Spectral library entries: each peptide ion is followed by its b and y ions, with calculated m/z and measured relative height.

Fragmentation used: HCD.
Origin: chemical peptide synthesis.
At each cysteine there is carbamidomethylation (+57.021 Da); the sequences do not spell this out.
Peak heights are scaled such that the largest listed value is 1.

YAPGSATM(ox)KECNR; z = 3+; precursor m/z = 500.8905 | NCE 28
- 235.11:0.14 b2
- 449.19:0.02 y3
- 556.74:0.06 y9^2
- 578.24:0.03 y4
- 585.26:0.21 y10^2
- 633.78:1.00 y11^2
- 669.30:0.06 y12^2

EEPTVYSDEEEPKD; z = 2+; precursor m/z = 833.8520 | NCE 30
- 259.09:0.26 b2
- 262.14:0.06 y2
- 359.19:0.52 y3
- 457.19:0.03 b4
- 488.24:0.39 y4
- 556.26:0.05 b5
- 617.28:0.07 y5
- 704.81:1.00 y12^2
- 719.32:0.02 b6
- 746.32:0.10 y6
- 861.35:0.12 y7
- 921.38:0.08 b8
- 948.38:0.51 y8
- 1050.43:0.11 b9
- 1111.44:0.94 y9
- 1210.51:0.34 y10
- 1311.56:0.17 y11
- 1408.61:0.24 y12

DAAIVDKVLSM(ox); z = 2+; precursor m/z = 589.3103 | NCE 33
- 166.05:0.18 y1
- 187.07:0.74 b2
- 253.09:0.35 y2
- 258.11:1.00 b3
- 366.17:0.10 y3
- 371.19:0.23 b4
- 465.24:0.05 y4
- 470.26:0.05 b5
- 593.33:0.09 y5
- 708.36:0.34 y6
- 807.43:0.71 y7
- 812.45:0.10 b8
- 920.51:0.12 y8
- 925.54:0.06 b9
- 991.55:0.05 y9

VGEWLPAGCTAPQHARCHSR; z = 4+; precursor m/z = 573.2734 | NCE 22
- 157.10:0.03 b2
- 286.14:0.06 b3
- 383.52:0.01 y9^3
- 472.22:0.06 b4
- 494.23:0.01 y12^3
- 513.23:0.03 y13^3
- 569.26:1.00 y15^3
- 574.78:0.20 y9^2
- 585.30:0.16 b5
- 606.96:0.19 y16^3
- 610.30:0.04 y10^2
- 660.82:0.09 y11^2
- 668.98:0.07 y17^3
- 705.99:0.01 b19^3
- 731.01:0.07 y19^3
- 740.84:0.03 y12^2
- 769.35:0.09 y13^2
- 804.87:0.03 y14^2
- 853.39:0.19 y15^2

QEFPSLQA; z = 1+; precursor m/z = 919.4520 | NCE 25
- 218.11:0.06 y2
- 258.11:0.06 b2
- 331.20:0.05 y3
- 405.18:0.12 b3
- 502.23:0.02 b4
- 515.28:1.00 y5
- 589.26:0.05 b5
- 662.35:0.34 y6
- 702.35:0.20 b6
- 830.40:0.17 b7

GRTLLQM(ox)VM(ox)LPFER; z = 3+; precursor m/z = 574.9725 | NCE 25
- 175.12:0.08 y1
- 214.13:0.01 b2
- 271.18:0.02 b5^2
- 274.64:0.16 y4^2
- 304.16:0.01 y2
- 331.19:0.03 y5^2
- 335.21:0.14 b6^2
- 404.70:0.06 y6^2
- 408.72:0.53 b7^2
- 428.26:0.07 b4
- 451.23:0.04 y3
- 454.24:0.09 y7^2
- 458.26:0.23 b8^2
- 527.76:0.08 y8^2
- 531.78:0.31 b9^2
- 541.35:0.23 b5
- 548.28:1.00 y4
- 588.32:0.08 b10^2
- 591.79:0.03 y9^2
- 648.33:0.03 y10^2
- 661.37:0.43 y5
- 669.40:0.29 b6
- 808.40:0.63 y6
- 816.44:0.29 b7
- 907.47:0.28 y7
- 915.51:0.10 b8
- 1054.51:0.07 y8
- 1062.54:0.07 b9
- 1175.63:0.05 b10